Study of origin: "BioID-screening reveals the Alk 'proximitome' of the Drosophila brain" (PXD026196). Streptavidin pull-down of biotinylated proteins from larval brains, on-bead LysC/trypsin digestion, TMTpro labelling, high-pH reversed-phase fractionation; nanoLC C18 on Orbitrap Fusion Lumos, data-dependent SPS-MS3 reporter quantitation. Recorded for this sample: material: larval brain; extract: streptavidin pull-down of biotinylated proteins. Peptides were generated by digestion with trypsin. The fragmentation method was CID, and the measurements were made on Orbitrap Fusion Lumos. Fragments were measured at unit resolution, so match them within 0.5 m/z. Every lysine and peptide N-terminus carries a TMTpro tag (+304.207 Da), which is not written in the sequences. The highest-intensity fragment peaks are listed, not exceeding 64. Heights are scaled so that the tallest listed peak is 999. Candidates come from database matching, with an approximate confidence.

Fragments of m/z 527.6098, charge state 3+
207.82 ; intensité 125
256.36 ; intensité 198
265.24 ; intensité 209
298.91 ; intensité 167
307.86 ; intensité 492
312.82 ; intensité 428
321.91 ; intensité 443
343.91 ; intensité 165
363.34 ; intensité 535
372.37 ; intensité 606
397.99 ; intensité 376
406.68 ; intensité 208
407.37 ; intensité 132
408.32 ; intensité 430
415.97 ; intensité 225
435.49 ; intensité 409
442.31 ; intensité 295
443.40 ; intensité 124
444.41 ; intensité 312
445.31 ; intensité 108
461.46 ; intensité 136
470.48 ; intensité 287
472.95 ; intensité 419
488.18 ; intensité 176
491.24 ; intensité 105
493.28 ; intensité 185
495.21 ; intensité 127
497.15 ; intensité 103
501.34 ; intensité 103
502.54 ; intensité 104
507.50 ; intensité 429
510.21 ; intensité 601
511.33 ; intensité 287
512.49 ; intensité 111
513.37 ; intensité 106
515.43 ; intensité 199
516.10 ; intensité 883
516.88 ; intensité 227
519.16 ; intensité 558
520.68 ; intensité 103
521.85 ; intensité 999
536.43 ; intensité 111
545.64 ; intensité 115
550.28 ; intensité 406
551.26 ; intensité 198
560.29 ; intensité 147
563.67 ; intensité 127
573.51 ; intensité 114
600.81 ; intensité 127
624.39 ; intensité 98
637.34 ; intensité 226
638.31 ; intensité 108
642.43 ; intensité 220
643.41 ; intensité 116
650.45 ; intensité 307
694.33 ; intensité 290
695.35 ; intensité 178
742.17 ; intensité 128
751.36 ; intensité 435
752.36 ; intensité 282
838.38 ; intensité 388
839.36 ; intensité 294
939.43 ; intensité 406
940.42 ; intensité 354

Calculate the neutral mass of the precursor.
1579.808 Da, which is the difference m/z − 1.00728 multiplied by 3.

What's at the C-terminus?
Arginine (R)

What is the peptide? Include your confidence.
HSITSGGSGGGGFR
Estimated probability: 0.99

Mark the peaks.
265.24	b2 2+
321.91	b3 2+
372.37	b4 2+
415.97	b5 2+
442.31	b1
444.41	b6 2+
470.48	y11 2+
472.95	b7 2+
493.28	y5
501.34	a2
516.10	b8 2+
521.85	precursor-H2O 3+
550.28	y6
551.26	y6 M+1
573.51	b10 2+
624.39	b3-H2O
637.34	y7
638.31	y7 M+1
642.43	b3
643.41	b3 M+1
694.33	y8
751.36	y9
838.38	y10
939.43	y11

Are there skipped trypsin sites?
Count: 0.